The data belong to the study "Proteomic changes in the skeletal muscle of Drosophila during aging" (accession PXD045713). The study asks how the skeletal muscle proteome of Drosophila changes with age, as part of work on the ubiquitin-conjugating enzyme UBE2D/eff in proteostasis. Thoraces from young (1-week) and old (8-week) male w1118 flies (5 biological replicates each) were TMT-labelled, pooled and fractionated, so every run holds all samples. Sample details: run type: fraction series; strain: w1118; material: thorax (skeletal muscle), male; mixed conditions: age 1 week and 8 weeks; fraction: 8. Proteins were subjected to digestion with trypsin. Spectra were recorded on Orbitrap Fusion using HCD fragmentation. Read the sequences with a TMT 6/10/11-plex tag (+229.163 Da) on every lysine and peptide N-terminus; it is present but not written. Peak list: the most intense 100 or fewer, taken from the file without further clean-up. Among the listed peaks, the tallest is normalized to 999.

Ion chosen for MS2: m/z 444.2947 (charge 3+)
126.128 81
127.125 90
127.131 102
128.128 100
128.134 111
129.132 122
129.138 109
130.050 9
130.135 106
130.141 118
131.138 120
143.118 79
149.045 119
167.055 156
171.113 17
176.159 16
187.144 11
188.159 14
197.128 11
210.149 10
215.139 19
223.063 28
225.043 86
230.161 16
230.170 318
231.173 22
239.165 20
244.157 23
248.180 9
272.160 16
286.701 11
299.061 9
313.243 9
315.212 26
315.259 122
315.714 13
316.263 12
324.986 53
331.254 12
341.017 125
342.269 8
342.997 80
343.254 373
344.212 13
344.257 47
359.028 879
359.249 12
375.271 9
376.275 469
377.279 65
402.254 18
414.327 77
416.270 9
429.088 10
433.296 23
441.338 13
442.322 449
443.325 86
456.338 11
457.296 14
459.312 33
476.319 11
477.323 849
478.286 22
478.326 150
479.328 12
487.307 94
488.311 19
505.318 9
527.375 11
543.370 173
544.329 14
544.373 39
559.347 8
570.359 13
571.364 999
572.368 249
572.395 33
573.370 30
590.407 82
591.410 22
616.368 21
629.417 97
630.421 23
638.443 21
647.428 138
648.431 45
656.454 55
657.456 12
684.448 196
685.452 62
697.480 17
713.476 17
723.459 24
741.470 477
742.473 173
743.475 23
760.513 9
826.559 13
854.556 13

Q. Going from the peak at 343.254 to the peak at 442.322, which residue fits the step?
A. With a residue mass of 99.068, valine (V) matches the gap of 99.068.

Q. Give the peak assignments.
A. y1 +K = 376.275; y2 +T = 477.323; y2^2 = 239.165; y3 +L = 590.407; y4 +G = 647.428; y5 +L = 760.513; b1 +L = 343.254; b2 +V = 442.322; b3 +E = 571.364; b4 +L = 684.448; b5 +G = 741.470; b6 +L = 854.556; y1-17 = 359.249; y2-18 = 459.312; y2-18^2 = 230.161; y3-18 = 572.395; y3-18^2 = 286.701; y4-18 = 629.417; y4-18^2 = 315.212; b5-18 = 723.459; a1 = 315.259; a2 = 414.327; a3 = 543.370; a4 = 656.454; a5 = 713.476; a6 = 826.559; internal-LG-28 = 143.118; internal-LG = 171.113; internal-LT-28 = 187.144; internal-LT-18 = 197.128; internal-LT = 215.139; internal-GLT = 272.160; whole tag = 230.170; reporter = 126.128; reporter = 127.125; reporter = 127.131; reporter = 128.128; reporter = 128.134; reporter = 129.132; reporter = 129.138; reporter = 130.135; reporter = 130.141; reporter = 131.138; whole tag iso1 = 231.173; y4-18^2 iso1 = 315.714; a1 iso1 = 316.263; b1 iso1 = 344.257; y1 iso1 = 377.279; b2 iso1 = 443.325; y2 iso1 = 478.326; y2 iso2 = 479.328; a3 iso1 = 544.373; b3 iso1 = 572.368; b3 iso2 = 573.370; y3 iso1 = 591.410; y4-18 iso1 = 630.421; y4 iso1 = 648.431; a4 iso1 = 657.456; b4 iso1 = 685.452; b5 iso1 = 742.473; b5 iso2 = 743.475

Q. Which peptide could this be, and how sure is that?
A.
#1 LVELGLTK (99%)

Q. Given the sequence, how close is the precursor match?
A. The calculated m/z is 444.2952, so the error is -1.1 ppm.

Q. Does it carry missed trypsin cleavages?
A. No missed cleavages.

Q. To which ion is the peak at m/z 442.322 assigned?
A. m/z 442.322 corresponds to b2, i.e. the first 2 residues (LV), charge 1+.

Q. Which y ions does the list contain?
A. y1, y2, y3, y4 and y5.